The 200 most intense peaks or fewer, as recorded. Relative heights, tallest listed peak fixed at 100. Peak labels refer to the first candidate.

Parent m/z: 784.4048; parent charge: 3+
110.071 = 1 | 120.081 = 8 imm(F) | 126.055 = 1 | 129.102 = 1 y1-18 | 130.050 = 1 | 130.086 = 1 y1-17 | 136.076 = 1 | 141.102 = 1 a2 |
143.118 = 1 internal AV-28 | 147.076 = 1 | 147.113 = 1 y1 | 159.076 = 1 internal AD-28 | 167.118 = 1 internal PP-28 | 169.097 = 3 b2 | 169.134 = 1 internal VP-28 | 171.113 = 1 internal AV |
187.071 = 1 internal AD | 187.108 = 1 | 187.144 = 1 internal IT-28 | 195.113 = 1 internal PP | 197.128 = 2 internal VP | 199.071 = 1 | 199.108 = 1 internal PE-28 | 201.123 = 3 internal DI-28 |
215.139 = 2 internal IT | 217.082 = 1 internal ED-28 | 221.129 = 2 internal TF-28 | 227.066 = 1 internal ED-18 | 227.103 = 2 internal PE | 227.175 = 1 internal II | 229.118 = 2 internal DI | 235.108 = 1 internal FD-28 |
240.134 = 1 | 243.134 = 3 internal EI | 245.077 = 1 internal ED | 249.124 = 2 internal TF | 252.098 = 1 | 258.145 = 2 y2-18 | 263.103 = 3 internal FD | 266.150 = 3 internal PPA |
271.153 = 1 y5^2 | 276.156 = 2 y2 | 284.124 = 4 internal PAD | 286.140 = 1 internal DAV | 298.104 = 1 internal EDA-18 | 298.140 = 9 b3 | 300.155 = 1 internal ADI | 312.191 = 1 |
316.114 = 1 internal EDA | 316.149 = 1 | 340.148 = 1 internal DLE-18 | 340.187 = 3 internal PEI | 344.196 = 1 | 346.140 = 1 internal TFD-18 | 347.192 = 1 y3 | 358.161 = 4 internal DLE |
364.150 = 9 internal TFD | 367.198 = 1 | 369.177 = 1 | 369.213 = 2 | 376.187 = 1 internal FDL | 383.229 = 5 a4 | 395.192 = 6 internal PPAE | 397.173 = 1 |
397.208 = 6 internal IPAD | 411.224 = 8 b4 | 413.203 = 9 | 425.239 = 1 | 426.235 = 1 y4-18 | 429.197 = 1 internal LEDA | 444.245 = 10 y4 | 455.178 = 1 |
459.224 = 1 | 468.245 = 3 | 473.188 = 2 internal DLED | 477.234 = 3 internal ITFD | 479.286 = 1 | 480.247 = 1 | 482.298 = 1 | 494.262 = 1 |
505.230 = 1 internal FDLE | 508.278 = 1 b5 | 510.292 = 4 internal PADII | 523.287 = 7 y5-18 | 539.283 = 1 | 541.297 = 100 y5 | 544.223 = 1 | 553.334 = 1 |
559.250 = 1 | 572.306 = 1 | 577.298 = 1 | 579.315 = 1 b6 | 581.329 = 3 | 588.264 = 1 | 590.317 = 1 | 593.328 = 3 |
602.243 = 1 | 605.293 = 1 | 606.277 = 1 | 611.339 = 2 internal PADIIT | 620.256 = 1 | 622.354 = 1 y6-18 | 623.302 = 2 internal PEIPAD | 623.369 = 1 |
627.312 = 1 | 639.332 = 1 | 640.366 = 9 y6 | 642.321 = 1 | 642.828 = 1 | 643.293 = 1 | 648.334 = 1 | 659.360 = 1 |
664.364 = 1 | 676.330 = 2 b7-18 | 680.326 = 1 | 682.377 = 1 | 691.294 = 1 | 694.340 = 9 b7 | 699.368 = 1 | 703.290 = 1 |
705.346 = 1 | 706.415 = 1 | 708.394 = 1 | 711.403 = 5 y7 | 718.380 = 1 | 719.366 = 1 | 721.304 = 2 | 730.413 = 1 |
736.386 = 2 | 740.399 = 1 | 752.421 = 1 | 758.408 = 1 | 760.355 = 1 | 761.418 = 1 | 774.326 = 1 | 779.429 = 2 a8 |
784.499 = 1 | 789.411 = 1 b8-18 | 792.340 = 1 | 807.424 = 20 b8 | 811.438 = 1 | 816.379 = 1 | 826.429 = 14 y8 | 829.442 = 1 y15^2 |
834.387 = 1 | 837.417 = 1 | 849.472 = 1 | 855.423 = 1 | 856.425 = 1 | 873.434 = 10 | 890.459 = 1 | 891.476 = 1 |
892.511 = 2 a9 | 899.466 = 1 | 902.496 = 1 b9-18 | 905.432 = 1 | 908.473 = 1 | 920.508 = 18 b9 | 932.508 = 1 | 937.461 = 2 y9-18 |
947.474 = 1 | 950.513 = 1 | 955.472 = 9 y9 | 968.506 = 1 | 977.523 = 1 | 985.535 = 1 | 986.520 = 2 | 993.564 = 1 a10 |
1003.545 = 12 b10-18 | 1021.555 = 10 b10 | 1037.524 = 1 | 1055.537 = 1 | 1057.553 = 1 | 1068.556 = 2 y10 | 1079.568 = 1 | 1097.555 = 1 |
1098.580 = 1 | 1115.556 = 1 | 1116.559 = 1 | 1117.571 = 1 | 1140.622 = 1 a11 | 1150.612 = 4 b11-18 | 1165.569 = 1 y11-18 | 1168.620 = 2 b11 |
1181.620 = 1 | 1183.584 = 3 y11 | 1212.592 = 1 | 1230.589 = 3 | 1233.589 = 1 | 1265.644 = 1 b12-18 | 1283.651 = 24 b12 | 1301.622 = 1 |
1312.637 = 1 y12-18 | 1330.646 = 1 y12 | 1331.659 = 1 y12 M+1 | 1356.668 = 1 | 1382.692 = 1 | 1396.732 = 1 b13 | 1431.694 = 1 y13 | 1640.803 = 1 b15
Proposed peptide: APEIPADIITFDLEDAVPPAEK - almost certain, 99%
Modified residues: none
Elemental formula: C107H167N23O36
Mass error: -0.8 ppm
Matched intensity: 83%
Cleavages seen: 20 of 21
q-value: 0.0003
Order not fixed by the main ion series: A1-P2

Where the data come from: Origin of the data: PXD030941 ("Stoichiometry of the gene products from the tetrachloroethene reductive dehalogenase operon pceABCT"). The enzyme used for digestion was trypsin. These spectra were measured on Orbitrap Exploris 480.